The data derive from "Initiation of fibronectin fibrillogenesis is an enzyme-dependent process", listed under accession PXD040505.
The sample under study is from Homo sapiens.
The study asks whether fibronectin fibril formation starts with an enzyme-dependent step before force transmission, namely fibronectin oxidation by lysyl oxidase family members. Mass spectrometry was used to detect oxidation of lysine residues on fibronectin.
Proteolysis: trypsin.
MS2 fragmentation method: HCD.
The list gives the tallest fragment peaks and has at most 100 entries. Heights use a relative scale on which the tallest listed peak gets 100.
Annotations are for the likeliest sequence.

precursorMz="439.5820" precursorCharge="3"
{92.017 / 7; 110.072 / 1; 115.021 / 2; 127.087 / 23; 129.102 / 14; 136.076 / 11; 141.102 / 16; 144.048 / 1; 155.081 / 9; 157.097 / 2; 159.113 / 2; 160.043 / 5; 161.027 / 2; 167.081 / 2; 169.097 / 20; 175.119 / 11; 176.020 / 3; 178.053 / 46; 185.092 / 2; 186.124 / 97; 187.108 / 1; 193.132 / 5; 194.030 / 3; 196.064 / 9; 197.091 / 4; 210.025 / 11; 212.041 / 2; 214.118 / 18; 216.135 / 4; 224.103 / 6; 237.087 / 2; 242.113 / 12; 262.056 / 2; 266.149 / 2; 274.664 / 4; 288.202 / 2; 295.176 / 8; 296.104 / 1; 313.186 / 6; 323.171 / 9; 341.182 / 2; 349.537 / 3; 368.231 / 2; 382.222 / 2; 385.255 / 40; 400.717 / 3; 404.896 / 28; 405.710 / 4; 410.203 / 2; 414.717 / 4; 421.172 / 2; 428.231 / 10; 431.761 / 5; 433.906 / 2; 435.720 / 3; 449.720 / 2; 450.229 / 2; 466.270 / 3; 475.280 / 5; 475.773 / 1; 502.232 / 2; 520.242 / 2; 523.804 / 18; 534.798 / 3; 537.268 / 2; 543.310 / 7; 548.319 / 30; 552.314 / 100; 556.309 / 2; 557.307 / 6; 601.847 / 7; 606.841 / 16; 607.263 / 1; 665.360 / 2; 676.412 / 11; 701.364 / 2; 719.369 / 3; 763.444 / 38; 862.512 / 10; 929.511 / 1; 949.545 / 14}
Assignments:
- 127.087: int. GP-CO
- 129.102: int. VG-CO
- 136.076: Imm-Y
- 155.081: int. GP
- 157.097: int. VG
- 159.113: int. SV-CO
- 167.081: int. PS-H2O
- 169.097: int. SV-H2O
- 175.119: y1
- 185.092: int. PS
- 186.124: a2
- 187.108: int. SV
- 193.132: y3²⁺
- 197.091: b2-NH3
- 214.118: b2
- 216.135: int. SK
- 224.103: int. GPS-H2O
- 242.113: int. GPS
- 266.149: y4-NH3²⁺
- 274.664: y4²⁺
- 288.202: y2
- 341.182: int. VGPS
- 349.537: y9³⁺
- 368.231: y3-NH3
- 382.222: y6²⁺
- 385.255: y3
- 431.761: y7²⁺
- 433.906: precursor-NH3³⁺
- 466.270: y8-H2O²⁺
- 475.280: y8²⁺
- 523.804: y9²⁺
- 537.268: b6-NH3
- 543.310: y10-H2O²⁺
- 548.319: y4
- 552.314: y10²⁺
- 601.847: y11²⁺
- 676.412: y5
- 763.444: y6
- 862.512: y7
- 949.545: y8
Plausible peptides:
#1 NVGPSVSKYPLR (0.99)
Modified residues: none | Chemical formula: C59H97N17O17 | Share of listed intensity explained: 70% | Species: Homo sapiens | Order not shown by the fragments: none